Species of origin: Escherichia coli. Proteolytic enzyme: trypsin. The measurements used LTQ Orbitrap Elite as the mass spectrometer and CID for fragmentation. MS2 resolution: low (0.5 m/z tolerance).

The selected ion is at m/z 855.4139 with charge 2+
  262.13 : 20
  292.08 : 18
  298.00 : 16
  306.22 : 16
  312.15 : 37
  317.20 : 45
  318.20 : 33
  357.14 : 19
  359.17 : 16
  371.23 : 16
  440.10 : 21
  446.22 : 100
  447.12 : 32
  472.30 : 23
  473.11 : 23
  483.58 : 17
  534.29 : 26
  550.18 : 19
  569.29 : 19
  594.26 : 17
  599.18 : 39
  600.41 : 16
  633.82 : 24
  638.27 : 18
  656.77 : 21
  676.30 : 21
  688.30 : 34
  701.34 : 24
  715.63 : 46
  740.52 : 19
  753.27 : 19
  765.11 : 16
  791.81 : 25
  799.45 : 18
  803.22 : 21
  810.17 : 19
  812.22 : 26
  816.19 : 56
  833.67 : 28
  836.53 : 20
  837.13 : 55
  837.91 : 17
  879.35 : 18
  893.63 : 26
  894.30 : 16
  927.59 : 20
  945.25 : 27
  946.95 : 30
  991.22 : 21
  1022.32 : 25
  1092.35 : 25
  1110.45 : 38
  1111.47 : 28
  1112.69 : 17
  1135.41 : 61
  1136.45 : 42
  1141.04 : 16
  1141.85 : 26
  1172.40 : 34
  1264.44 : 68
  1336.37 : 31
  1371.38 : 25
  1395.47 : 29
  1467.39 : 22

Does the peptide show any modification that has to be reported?
No, none.

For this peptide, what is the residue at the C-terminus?
Residue: arginine (R).

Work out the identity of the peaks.
317.20 y3
446.22 y4
688.30 y6
816.19 y7
945.25 y8
473.11 y8++
676.30 y11++
740.52 y12++
359.17 b3
765.11 b6
894.30 b7
1022.32 b8
1135.41 b9
1264.44 b10
447.12 y4 isotope
1136.45 b9 isotope

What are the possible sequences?
#1 TEQYSREQIEEAAR (prob. 99%)

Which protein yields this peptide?
ATP-dependent lipid A-core flippase (msbA, P60753), residues 442 to 455.